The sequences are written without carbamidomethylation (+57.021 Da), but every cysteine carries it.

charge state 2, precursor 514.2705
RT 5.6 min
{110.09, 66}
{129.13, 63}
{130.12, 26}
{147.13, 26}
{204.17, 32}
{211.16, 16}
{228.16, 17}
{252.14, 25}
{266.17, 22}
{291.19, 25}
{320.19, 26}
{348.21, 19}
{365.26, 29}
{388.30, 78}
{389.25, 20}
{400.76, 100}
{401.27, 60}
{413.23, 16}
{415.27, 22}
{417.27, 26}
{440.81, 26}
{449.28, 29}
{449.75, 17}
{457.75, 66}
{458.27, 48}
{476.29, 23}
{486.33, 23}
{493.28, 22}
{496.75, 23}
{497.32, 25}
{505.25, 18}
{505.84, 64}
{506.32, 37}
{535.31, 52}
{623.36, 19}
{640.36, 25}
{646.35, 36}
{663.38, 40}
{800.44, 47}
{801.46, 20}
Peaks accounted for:
110.09 → immonium H
129.13 → y1-H2O
147.13 → y1
204.17 → y2
211.16 → b2-NH3
228.16 → b2
291.19 → y3
348.21 → b3-NH3
365.26 → b3
388.30 → y4
389.25 → y4 13C
400.76 → y7++
457.75 → y8++
476.29 → b4-NH3
493.28 → b4
505.25 → parent-H2O++
535.31 → y5
623.36 → b5-NH3
640.36 → b5
663.38 → y6
800.44 → y7
801.46 → y7 13C
Peptide matches:
* INHQFPSGK [99%]
Chemical formula: C46H70N14O13
Mass error: +1.7 ppm
Share of listed intensity explained: 60%
Cleavages seen: 8 of 8
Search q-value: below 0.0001

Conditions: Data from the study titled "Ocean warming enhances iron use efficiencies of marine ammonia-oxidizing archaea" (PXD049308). The sample was sourced from Nitrosopumilus maritimus SCM1. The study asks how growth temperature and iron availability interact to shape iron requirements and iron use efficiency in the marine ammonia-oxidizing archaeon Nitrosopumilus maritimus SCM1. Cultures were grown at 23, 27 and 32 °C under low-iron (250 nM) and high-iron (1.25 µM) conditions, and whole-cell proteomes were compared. Experimental condition: strain: SCM1; material: whole cells; medium: trace metal clean medium with 1 mM ammonia. Peptides were produced with trypsin as the protease. Note that the instrument was Orbitrap Fusion. Fragment m/z values are accurate only to about 0.5.